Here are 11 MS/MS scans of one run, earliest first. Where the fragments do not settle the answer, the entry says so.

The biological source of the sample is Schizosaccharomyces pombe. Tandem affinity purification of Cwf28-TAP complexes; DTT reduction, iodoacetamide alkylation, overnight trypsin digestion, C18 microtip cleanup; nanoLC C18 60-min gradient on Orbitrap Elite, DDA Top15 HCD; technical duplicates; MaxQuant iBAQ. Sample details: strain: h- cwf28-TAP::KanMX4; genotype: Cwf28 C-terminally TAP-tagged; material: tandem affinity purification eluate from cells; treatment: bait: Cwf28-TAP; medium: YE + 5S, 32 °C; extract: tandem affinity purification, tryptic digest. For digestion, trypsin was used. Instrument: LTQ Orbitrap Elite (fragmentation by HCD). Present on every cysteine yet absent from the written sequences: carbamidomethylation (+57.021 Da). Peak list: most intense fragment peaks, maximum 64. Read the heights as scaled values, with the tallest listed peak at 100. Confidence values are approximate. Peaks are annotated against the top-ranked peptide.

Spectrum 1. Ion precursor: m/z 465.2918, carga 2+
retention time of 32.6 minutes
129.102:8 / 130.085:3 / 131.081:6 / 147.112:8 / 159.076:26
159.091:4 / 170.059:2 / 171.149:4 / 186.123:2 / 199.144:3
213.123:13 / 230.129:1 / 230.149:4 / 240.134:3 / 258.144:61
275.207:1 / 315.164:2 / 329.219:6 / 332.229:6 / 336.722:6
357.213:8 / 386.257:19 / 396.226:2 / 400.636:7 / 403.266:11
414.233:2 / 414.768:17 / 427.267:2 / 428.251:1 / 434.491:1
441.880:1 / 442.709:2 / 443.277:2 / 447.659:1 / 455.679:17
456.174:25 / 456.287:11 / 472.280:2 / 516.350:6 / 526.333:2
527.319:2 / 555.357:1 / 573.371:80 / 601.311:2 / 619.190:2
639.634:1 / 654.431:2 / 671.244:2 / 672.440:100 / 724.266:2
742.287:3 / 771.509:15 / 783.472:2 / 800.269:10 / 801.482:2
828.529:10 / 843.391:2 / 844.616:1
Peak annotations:
- 147.112: y1
- 275.207: y2
- 332.229: y3
- 403.266: y4
- 516.350: y5
- 573.371: y6
- 672.440: y7
- 336.722: y7^2
- 771.509: y8
- 386.257: y8^2
- 828.529: y9
- 414.768: y9^2
- 159.076: b2
- 258.144: b3
- 357.213: b4
- 414.233: b5
- 527.319: b6
- 783.472: b9
- 129.102: y1-H2O
- 130.085: y1-NH3
- 240.134: b3-H2O
- 396.226: b5-H2O
- 131.081: a2
- 230.149: a3
- 329.219: a4
- 456.287: parent-H2O^2
- 171.149: internal VV-CO
- 186.123: internal GK
- 199.144: internal VV
Top candidate: TGVVGLAGKK (prob. 99%)

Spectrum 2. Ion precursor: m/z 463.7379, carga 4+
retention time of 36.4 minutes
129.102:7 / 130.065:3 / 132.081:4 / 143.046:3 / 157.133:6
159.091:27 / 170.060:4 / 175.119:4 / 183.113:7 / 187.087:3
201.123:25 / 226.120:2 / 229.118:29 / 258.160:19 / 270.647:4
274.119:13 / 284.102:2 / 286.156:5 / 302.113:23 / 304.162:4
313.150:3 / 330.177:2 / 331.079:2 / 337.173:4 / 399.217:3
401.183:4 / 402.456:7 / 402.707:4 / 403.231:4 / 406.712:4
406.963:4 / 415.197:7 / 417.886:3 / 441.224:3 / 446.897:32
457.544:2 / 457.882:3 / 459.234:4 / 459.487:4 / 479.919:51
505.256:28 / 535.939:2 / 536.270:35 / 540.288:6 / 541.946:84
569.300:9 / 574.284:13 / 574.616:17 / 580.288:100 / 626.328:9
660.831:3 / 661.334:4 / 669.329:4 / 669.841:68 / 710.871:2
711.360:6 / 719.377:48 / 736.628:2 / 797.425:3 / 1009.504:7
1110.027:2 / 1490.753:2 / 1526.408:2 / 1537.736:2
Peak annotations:
- 175.119: y1
- 304.162: y2
- 403.231: y3
- 540.288: y4
- 270.647: y4^2
- 669.329: y5
- 797.425: y6
- 399.217: y6^2
- 1009.504: y8
- 505.256: y8^2
- 337.173: y8^3
- 569.300: y9^2
- 626.328: y10^2
- 417.886: y10^3
- 669.841: y11^2
- 446.897: y11^3
- 719.377: y12^2
- 479.919: y12^3
- 541.946: y13^3
- 406.712: y13^4
- 580.288: y14^3
- 229.118: b2
- 415.197: b3
- 660.831: y11-H2O^2
- 661.334: y11-NH3^2
- 201.123: a2
- 459.234: parent-H2O^4
- 459.487: parent-NH3^4
- 258.160: internal WV-CO
- 274.119: internal DW-CO
- 286.156: internal WV
- 302.113: internal DW
- 330.177: internal SNK
- 401.183: internal DWV
- 159.091: immonium W
- 406.963: y13^4+i
Top candidate: LDWVSNKPDKEHVER (prob. 99%)

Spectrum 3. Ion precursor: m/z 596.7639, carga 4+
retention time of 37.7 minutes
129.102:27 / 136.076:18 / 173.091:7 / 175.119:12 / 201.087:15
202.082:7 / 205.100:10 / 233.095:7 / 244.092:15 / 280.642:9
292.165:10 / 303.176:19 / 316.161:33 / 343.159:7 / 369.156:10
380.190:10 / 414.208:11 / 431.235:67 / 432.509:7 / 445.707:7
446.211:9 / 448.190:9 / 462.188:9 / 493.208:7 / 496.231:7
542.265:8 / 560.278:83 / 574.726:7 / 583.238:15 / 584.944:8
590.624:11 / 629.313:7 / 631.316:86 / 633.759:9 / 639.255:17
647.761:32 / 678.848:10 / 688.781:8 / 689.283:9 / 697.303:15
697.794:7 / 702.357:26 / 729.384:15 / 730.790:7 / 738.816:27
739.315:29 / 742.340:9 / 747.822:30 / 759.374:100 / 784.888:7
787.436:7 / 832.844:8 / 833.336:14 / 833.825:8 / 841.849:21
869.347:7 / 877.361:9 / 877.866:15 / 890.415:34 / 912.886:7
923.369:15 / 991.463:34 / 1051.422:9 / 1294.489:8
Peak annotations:
- 175.119: y1
- 303.176: y2
- 431.235: y3
- 560.278: y4
- 280.642: y4^2
- 631.316: y5
- 316.161: y5^2
- 702.357: y6
- 759.374: y7
- 380.190: y7^2
- 890.415: y8
- 445.707: y8^2
- 991.463: y9
- 496.231: y9^2
- 292.165: b2
- 369.156: b6^2
- 923.369: b8
- 462.188: b8^2
- 1051.422: b9
- 583.238: b10^2
- 647.761: b11^2
- 697.303: b12^2
- 747.822: b13^2
- 841.849: b15^2
- 877.361: b16^2
- 912.886: b17^2
- 414.208: y3-NH3
- 542.265: y4-H2O
- 742.340: y7-NH3
- 574.726: b10-NH3^2
- 639.255: b11-NH3^2
- 688.781: b12-NH3^2
- 738.816: b13-H2O^2
- 739.315: b13-NH3^2
- 832.844: b15-H2O^2
- 833.336: b15-NH3^2
- 173.091: internal AE-CO
- 201.087: internal AE
- 202.082: internal SN
- 205.100: internal TM-CO
- 233.095: internal TM
- 244.092: internal NE
- 343.159: internal NEV
- 136.076: immonium Y
- 689.283: b12-NH3^2+i
- 877.866: b16^2+i
Top candidate: YKDSNEGEQNEVTMGAAEQQR (prob. 99%)

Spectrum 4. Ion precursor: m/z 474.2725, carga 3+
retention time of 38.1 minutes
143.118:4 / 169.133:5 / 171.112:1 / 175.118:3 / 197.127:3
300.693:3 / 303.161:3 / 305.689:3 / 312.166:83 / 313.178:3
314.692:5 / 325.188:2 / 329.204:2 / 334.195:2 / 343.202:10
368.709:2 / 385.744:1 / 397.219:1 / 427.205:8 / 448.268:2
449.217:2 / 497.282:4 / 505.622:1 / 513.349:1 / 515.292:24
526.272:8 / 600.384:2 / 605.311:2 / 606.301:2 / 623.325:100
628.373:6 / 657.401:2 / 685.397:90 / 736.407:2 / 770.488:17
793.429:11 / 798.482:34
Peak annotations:
- 175.118: y1
- 427.205: y3
- 526.272: y4
- 623.325: y5
- 312.166: y5^2
- 736.407: y6
- 368.709: y6^2
- 793.429: y7
- 397.219: y7^2
- 515.292: b5
- 628.373: b6
- 314.692: b6^2
- 685.397: b7
- 343.202: b7^2
- 798.482: b8
- 448.268: b9^2
- 605.311: y5-H2O
- 606.301: y5-NH3
- 303.161: y5-H2O^2
- 497.282: b5-H2O
- 305.689: b6-H2O^2
- 334.195: b7-H2O^2
- 600.384: a6
- 657.401: a7
- 770.488: a8
- 143.118: internal VA-CO
- 169.133: internal PV-CO
- 171.112: internal VA
- 197.127: internal PV
Top candidate: RVASTIGIPVDHR (prob. 99%)

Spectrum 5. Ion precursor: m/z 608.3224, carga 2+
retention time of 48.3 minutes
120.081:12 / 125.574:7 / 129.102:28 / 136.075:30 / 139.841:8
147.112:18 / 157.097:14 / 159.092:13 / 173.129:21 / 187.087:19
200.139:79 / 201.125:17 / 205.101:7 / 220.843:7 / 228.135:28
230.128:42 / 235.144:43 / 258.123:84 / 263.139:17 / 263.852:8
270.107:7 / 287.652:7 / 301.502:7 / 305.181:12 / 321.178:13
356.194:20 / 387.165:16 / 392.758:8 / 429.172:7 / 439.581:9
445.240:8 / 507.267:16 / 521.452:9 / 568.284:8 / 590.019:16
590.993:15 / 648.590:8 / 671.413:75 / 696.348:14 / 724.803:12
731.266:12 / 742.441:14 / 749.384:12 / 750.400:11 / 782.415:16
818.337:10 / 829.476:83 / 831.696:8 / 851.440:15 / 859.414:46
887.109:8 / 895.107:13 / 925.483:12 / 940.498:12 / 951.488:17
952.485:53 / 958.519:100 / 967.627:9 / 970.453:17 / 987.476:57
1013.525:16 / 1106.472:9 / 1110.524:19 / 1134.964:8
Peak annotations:
- 147.112: y1
- 671.413: y6
- 742.441: y7
- 829.476: y8
- 958.519: y9
- 258.123: b2
- 387.165: b3
- 129.102: y1-H2O
- 230.128: a2
- 159.092: immonium W
Top candidate: AWESAPVQLSK (prob. 99%)

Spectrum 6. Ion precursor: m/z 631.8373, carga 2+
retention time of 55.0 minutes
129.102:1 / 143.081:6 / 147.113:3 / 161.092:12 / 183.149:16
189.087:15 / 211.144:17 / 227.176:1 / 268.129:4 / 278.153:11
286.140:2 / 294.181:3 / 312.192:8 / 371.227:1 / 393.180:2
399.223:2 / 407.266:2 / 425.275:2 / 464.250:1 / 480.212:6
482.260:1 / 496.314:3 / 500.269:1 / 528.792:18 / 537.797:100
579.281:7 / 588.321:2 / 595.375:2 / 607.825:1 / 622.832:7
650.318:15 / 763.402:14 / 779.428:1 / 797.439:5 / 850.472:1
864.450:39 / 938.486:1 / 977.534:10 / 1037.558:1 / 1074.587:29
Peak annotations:
- 147.113: y1
- 278.153: y2
- 393.180: y3
- 480.212: y4
- 579.281: y5
- 650.318: y6
- 763.402: y7
- 864.450: y8
- 977.534: y9
- 1074.587: y10
- 537.797: y10^2
- 588.321: y11^2
- 189.087: b2
- 286.140: b3
- 399.223: b4
- 500.269: b5
- 129.102: y1-H2O
- 528.792: y10-H2O^2
- 268.129: b3-H2O
- 482.260: b5-H2O
- 161.092: a2
- 371.227: a4
- 622.832: parent-H2O^2
- 183.149: internal PL-CO
- 211.144: internal PL
- 294.181: internal TPL-H2O
- 312.192: internal TPL
- 425.275: internal PLTL
- 496.314: internal PLTLA
Top candidate: STPLTLAVSDMK (prob. 99%)

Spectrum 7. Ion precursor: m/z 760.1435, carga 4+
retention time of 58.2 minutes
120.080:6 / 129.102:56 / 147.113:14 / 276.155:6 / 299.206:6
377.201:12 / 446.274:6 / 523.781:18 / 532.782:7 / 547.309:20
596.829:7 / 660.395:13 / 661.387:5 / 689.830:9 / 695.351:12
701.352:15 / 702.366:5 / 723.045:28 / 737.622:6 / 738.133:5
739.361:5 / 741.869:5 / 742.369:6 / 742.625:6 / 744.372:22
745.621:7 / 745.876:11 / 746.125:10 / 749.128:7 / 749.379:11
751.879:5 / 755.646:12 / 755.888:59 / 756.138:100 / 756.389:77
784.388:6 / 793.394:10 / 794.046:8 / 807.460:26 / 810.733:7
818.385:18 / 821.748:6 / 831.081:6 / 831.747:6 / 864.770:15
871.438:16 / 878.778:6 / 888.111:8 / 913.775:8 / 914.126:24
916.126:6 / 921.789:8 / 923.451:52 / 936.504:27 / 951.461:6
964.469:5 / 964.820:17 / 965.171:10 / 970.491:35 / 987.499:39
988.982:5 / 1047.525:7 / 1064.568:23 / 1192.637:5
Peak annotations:
- 147.113: y1
- 276.155: y2
- 377.201: y3
- 547.309: y5
- 660.395: y6
- 807.460: y7
- 936.504: y8
- 1064.568: y9
- 532.782: y9^2
- 1192.637: y10
- 596.829: y10^2
- 723.045: y18^3
- 864.770: y21^3
- 913.775: y22^3
- 970.491: y24^3
- 299.206: b3
- 446.274: b4
- 871.438: b7
- 689.830: b11^2
- 818.385: b13^2
- 923.451: b15^2
- 987.499: b16^2
- 701.352: b17^3
- 744.372: b18^3
- 793.394: b19^3
- 831.081: b20^3
- 964.469: b24^3
- 129.102: y1-H2O
- 1047.525: y9-NH3
- 523.781: y9-H2O^2
- 755.646: parent-H2O^4
- 755.888: parent-NH3^4
- 120.080: immonium F
- 756.138: parent-NH3^4+i
- 756.389: parent-NH3^4+2i
Top candidate: KGLFYFDSTYRPCPLKQEFIGITEK (prob. 99%)

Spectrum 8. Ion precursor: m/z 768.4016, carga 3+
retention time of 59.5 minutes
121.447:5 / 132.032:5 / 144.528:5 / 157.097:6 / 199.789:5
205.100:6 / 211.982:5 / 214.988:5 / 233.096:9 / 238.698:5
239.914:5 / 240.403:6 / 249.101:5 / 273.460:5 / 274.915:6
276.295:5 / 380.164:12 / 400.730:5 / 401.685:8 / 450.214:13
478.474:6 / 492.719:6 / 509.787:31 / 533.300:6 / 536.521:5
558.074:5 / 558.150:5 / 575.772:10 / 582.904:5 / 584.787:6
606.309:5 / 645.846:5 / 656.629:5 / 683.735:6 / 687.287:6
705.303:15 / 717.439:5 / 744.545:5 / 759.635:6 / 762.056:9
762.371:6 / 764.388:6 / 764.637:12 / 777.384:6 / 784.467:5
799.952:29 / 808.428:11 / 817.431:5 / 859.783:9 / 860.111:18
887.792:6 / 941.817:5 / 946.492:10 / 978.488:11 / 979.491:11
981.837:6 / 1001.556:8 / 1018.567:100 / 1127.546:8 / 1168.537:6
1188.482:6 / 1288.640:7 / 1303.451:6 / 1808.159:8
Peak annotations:
- 533.300: y5
- 808.428: y7
- 1018.567: y9
- 509.787: y9^2
- 799.952: y15^2
- 705.303: b7
- 687.287: b7-H2O
- 1168.537: b12-H2O
Top candidate: STSQETAPPVSTVPIQFGSITR (prob. 60%)

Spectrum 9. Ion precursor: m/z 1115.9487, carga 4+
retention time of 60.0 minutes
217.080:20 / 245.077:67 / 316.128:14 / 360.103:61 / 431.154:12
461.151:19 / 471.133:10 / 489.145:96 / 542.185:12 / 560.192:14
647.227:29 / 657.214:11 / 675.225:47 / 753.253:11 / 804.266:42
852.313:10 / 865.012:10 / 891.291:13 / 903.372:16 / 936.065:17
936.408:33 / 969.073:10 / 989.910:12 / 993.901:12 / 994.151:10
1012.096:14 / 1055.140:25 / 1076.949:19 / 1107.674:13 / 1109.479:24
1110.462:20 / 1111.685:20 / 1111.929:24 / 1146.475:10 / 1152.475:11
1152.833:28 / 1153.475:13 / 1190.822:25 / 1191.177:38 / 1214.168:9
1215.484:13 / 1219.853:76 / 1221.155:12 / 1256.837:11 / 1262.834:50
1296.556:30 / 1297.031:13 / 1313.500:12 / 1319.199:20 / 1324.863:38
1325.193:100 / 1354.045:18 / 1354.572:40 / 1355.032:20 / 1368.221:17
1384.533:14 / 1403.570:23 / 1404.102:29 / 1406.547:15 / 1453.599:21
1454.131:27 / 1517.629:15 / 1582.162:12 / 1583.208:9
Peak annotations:
- 1296.556: y10
- 1076.949: y18^2
- 936.065: y25^3
- 1012.096: y27^3
- 1582.162: y28^2
- 1055.140: y28^3
- 1109.479: y29^3
- 1152.475: y30^3
- 1190.822: y31^3
- 1219.853: y32^3
- 1324.863: y34^3
- 245.077: b2
- 360.103: b3
- 489.145: b4
- 675.225: b5
- 804.266: b6
- 891.291: b7
- 471.133: b4-H2O
- 657.214: b5-H2O
- 217.080: a2
- 461.151: a4
- 647.227: a5
- 1111.685: parent-NH3^4
- 316.128: internal EW
- 431.154: internal DEW
- 1111.929: parent-NH3^4+i
- 1325.193: y34^3+i
Top candidate: DEDEWESDEYEEVVDGSASHPIEEDSVSTDFQNHDYEK (prob. 90%)

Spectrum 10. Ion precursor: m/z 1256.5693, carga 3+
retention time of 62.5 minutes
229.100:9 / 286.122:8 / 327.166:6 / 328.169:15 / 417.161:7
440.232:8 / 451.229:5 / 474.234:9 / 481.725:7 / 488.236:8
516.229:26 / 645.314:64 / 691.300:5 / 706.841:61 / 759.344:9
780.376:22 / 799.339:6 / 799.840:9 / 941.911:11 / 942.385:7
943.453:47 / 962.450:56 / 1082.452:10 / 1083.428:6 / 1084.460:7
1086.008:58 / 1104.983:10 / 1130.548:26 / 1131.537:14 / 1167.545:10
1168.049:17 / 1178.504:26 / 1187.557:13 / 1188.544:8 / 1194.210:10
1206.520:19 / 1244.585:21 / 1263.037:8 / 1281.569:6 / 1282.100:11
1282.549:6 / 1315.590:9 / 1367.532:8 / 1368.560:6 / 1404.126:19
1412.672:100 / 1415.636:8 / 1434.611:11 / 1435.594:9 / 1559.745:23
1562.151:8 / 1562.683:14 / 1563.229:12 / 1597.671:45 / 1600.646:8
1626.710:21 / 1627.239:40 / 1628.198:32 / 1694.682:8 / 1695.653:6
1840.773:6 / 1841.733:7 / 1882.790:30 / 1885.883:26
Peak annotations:
- 645.314: y6
- 962.450: y9
- 481.725: y9^2
- 1130.548: y11
- 1187.557: y12
- 1244.585: y13
- 1412.672: y15
- 706.841: y15^2
- 1559.745: y16
- 780.376: y16^2
- 1885.883: y19
- 943.453: y19^2
- 1086.008: y22^2
- 1167.545: y23^2
- 1281.569: y25^2
- 1626.710: y32^2
- 286.122: b3
- 417.161: b4
- 516.229: b5
- 1206.520: b12
- 1434.611: b14
- 1597.671: b15
- 799.339: b15^2
- 1882.790: b18
- 941.911: b18^2
- 1104.983: b21^2
- 1178.504: b22^2
- 1415.636: y28-NH3^2
- 1282.549: b25-NH3^2
- 488.236: a5
- 229.100: internal MP
- 327.166: internal PTQ
- 328.169: internal PMV
- 451.229: internal PAGGPA
- 474.234: internal PTQF
- 799.840: b15^2+i
- 1168.049: y23^2+i
Top candidate: GMPMVPGHNGPMPMYPGMPTQFPAGGPAPGYPGMNAR (prob. 90%)

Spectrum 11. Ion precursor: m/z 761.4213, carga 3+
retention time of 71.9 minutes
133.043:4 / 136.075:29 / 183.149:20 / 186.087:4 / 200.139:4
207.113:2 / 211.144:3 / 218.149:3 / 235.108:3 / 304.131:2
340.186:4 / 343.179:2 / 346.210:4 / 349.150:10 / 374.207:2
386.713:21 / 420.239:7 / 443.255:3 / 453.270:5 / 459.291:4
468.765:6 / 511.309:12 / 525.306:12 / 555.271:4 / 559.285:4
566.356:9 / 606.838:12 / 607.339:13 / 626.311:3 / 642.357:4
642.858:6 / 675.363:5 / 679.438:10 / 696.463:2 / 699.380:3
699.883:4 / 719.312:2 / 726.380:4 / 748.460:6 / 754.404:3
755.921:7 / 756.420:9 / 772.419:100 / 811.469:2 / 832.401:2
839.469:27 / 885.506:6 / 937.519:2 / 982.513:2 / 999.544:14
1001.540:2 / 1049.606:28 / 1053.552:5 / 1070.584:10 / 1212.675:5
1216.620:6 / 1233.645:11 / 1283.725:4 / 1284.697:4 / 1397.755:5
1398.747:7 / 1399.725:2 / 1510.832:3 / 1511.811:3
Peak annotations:
- 218.149: y2
- 346.210: y3
- 459.291: y4
- 675.363: y6
- 772.419: y7
- 386.713: y7^2
- 885.506: y8
- 443.255: y8^2
- 999.544: y9
- 1070.584: y10
- 1233.645: y11
- 211.144: b2
- 340.186: b3
- 453.270: b4
- 566.356: b5
- 679.438: b6
- 839.469: b7
- 1049.606: b9
- 1212.675: b10
- 1397.755: b12
- 1510.832: b13
- 200.139: y2-H2O
- 754.404: y7-H2O
- 982.513: y9-NH3
- 1053.552: y10-NH3
- 1216.620: y11-NH3
- 183.149: a2
- 811.469: a7
- 186.087: internal AN
- 207.113: internal YA-CO
- 235.108: internal YA
- 349.150: internal YAN
- 374.207: internal PIY
- 559.285: internal PIYAN
- 626.311: internal PSELQA
- 726.380: internal PEIILC
- 133.043: immonium C(cam)
- 136.075: immonium Y
- 1398.747: b12+i
Top candidate: IPEIILCPIYANLPSELQAK (prob. 95%)